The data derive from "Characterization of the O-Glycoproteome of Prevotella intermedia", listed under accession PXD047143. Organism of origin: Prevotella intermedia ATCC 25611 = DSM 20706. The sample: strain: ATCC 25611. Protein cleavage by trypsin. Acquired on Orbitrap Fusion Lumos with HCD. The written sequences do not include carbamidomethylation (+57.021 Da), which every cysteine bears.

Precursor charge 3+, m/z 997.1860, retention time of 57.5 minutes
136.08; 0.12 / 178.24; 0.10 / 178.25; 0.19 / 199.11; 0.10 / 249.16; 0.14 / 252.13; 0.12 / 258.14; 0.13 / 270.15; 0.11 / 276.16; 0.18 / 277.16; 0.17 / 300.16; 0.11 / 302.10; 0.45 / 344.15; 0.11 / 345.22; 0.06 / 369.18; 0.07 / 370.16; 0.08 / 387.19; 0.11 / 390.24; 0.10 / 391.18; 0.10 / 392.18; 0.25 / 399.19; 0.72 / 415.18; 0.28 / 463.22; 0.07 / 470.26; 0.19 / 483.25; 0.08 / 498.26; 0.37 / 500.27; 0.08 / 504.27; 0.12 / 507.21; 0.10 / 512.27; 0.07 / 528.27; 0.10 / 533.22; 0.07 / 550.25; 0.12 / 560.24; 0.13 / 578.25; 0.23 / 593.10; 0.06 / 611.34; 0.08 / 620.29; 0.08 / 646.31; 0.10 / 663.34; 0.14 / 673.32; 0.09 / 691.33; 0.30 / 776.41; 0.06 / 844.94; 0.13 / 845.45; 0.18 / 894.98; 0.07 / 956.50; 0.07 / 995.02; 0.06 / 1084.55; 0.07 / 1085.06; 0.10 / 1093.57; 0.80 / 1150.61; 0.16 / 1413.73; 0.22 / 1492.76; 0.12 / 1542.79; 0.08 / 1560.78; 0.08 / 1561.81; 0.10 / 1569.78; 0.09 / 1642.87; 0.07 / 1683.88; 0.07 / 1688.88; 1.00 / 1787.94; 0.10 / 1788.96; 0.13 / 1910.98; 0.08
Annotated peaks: Y immonium at 136.08, internal PT at 199.11, internal LY-CO at 249.16, internal PTA-H2O at 252.13, y2-H2O at 258.14, internal PTA at 270.15, y2 at 276.16, internal LY at 277.16, internal AEV at 300.16, b3 at 302.10, internal DDL at 344.15, a4 at 387.19, internal LYL at 390.24, y3 at 391.18, internal DLY at 392.18, internal PTAE at 399.19, b4 at 415.18, internal PTAEV at 498.26, y4 at 504.27, internal DDLY at 507.21, a5 at 550.25, b5-H2O at 560.24, b5 at 578.25, a6 at 663.34, b6-H2O at 673.32, b6 at 691.33, y14^2 at 844.94, y14^2 13C at 845.45, y19-NH3^2 at 1085.06, y19^2 at 1093.57, y12 at 1492.76, y14 at 1688.88, y15 at 1787.94
Putative peptide: ADDLYLIPTAEVPVTNIFRDEILDEK, strong, 90%
Mods: none
Chemical formula: C135H213N31O45
Precursor mass error: +1.0 ppm
Explained intensity: 72%
Cleavages seen: 11 of 25
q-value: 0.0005
Order not shown by the fragments: A1-D3, P8-E11, P13-V14, T15-I22, E25-K26